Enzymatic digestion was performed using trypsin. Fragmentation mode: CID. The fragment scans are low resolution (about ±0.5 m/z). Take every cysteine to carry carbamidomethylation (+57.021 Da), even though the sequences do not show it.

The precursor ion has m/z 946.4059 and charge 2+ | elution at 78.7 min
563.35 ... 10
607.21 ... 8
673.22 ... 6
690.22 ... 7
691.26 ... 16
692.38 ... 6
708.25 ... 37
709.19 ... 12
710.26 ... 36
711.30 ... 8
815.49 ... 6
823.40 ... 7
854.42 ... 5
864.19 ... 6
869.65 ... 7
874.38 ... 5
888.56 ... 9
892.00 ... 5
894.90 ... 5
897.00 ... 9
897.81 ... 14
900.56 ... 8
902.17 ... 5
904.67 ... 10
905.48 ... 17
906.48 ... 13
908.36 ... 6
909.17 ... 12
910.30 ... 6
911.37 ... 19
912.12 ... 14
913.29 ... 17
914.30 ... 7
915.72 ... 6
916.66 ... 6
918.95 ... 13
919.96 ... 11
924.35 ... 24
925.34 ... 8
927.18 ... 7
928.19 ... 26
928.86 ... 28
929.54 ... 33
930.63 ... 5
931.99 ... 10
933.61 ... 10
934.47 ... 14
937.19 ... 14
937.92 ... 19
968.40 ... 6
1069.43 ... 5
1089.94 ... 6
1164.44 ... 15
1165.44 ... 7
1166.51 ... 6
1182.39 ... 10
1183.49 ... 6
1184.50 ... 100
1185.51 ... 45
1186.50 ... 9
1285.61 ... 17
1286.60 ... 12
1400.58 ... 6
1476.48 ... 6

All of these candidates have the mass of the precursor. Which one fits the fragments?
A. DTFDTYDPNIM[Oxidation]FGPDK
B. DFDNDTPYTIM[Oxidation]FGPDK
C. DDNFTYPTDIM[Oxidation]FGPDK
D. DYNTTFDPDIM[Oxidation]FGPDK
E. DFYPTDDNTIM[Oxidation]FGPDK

Selected: B, DFDNDTPYTIM[Oxidation]FGPDK. The b and y ion matches total 8 for A, 15 for B, 8 for C, 7 for D and 11 for E.

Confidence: 99%
Peaks accounted for: 563.35 -> y5; 607.21 -> b5; 690.22 -> b6-H2O; 691.26 -> b6-NH3; 692.38 -> b6-NH3 13C; 708.25 -> b6; 709.19 -> b6 13C; 710.26 -> y6; 711.30 -> y6 13C; 815.49 -> y14 2+; 823.40 -> y7; 924.35 -> y8; 925.34 -> y8 13C; 937.19 -> precursor-H2O 2+; 968.40 -> b8; 1164.44 -> b10-H2O; 1182.39 -> b10; 1183.49 -> b10 13C; 1184.50 -> y10; 1185.51 -> y10 13C; 1285.61 -> y11; 1286.60 -> y11 13C; 1400.58 -> y12; 1476.48 -> b12